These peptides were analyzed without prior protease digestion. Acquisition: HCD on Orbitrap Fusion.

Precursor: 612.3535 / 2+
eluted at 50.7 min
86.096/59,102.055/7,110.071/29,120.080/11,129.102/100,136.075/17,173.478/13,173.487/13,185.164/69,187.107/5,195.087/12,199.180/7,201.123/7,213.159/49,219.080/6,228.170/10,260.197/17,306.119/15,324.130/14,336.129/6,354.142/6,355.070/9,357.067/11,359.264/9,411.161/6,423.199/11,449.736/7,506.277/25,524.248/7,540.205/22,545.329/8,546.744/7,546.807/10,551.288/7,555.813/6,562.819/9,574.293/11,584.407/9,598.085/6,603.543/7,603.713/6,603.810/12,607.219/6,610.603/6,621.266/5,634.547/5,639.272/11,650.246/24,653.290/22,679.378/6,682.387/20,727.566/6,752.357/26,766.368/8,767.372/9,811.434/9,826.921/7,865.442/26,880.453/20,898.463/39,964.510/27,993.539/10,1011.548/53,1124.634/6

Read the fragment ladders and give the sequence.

From precursor m/z 612.3535 and charge 2+, the neutral mass comes to 1222.692 Da.

From a start of water plus a proton (19.018), the y ions read from the C-terminal end:
y2 260.197: +241.179 = possibly K + L/I (order not shown)
y3 359.264: +99.067 = V
y? 545.329: +186.065 = possibly W, or A + D, or E + G (order not shown)
y? 682.387: +137.058 = H
y? 811.434: +129.047 = E
y? 898.463: +87.029 = S
y? 1011.548: +113.085 = L/I
y? 1124.634: +113.086 = L/I
MH+ minus the last y ion: 99.07 = V

Start at 1.007 (a proton) and follow the b series from the N-terminus:
b2 213.159: +212.152 = possibly L/I + V (order not shown)
b? 679.378: +466.219 = a stretch of undetermined residues
b? 865.442: +186.064 = possibly W, or A + D, or E + G (order not shown)
b? 964.510: +99.068 = V
Delta (MH+ - H2O - last b): 241.18 = possibly K + L/I (order not shown)

Partial sequence: VLLSEH[gap 186.064]V[gap 241.179]. L = Leu or Ile.

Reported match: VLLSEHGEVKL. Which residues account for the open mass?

Gap 186.064 -> GE (186.064)
Gap 241.179 -> KL (241.179)
Its calculated mass is 1222.692 Da, and the precursor gives 1222.692.

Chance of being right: 99%
Matched peaks: 185.164 a2, 86.096 imm. L/I, 1011.548 y9, 213.159 b2, 898.463 y8, 110.071 imm. H, 964.510 b9, 865.442 b8, 506.277 y9²⁺, 880.453 y8-H2O, 682.387 y6, 260.197 y2, 306.119 internal EHG-H2O, 324.130 internal EHG, 195.087 internal HG, 423.199 internal HGEV, 546.807 b10²⁺, 993.539 y9-H2O, 228.170 internal VK, 811.434 y7, 562.819 y10²⁺, 359.264 y3, 545.329 y5, 102.055 imm. E, 449.736 y8²⁺, 201.123 internal LS, 1124.634 y10, 679.378 b6, 411.161 internal SEHG, 354.142 internal SEH, 336.129 internal SEH-H2O